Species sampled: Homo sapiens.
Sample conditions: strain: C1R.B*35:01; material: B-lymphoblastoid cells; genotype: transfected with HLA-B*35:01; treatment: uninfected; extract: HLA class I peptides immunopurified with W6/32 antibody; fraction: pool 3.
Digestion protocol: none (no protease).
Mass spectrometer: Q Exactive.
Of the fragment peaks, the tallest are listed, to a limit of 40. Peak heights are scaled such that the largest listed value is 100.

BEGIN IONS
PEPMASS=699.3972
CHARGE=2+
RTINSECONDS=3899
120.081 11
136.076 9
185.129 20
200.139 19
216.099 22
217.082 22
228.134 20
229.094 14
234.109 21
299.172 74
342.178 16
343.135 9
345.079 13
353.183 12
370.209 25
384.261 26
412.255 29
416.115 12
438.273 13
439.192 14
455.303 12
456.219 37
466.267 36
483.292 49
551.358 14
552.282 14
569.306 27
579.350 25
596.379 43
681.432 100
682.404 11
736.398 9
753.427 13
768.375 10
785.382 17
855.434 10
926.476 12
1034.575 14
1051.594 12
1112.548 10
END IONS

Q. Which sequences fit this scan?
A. LANIAILNNNLNT
Probability: 99%

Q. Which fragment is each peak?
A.
y2	234.109
b2	185.129
b3	299.172
b4	412.255
b5	483.292
b6	596.379
b10	1051.594
y2-H2O	216.099
y2-NH3	217.082
y7-NH3	785.382
b5-NH3	466.267
b6-NH3	579.350
a4	384.261
int. NI-CO	200.139
int. NI	228.134
int. NN	229.094
int. LNN	342.178
int. NNN	343.135
int. ANIA	370.209
int. LNNN	456.219

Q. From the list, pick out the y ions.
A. y2.

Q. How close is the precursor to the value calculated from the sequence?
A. Error in ppm: +8.9 (calculated m/z 699.3910).

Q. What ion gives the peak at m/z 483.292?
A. At m/z 483.292 the ion is b5, which denotes the first 5 residues (LANIA), charge 1+.

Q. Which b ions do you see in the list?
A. b2, b3, b4, b5, b6 and b10.